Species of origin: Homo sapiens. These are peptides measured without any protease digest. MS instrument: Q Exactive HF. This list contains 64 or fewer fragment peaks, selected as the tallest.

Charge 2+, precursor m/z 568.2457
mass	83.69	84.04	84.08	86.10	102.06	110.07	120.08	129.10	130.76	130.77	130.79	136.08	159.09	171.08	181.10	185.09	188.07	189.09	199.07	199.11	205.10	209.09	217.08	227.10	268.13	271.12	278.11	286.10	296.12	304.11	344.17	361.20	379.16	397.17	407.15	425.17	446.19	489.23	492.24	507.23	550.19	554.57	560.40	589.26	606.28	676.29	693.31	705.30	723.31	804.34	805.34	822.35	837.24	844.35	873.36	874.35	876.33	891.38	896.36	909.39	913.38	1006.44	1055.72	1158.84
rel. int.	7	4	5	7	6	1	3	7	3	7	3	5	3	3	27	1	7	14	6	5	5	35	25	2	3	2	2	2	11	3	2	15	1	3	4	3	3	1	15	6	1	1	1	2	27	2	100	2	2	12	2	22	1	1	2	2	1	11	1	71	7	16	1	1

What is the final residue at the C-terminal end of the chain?
Tryptophan [W].

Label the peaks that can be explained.
205.10 = y1 +W | 361.20 = y2 +R | 492.24 = y3 +M | 606.28 = y4 +N | 693.31 = y5 +S | 822.35 = y6 +E | 909.39 = y7 +S | 1006.44 = y8 +P | 227.10 = b2 +EP | 344.17 = y2-NH3 | 589.26 = y4-NH3 | 676.29 = y5-NH3 | 804.34 = y6-H2O | 805.34 = y6-NH3 | 891.38 = y7-H2O | 446.19 = y7-H2O 2+ | 209.09 = b2-H2O | 296.12 = b3-H2O | 425.17 = b4-H2O | 913.38 = b8-H2O | 102.06 = a1 | 199.11 = a2 | 185.09 = internal PS | 189.09 = internal SE-CO | 199.07 = internal SE-H2O | 217.08 = internal SE | 286.10 = internal SES-H2O | 304.11 = internal SES | 489.23 = internal SNMR | 84.04 = E-H2O immonium | 159.09 = W immonium

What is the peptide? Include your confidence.
EPSESNMRW, 0.99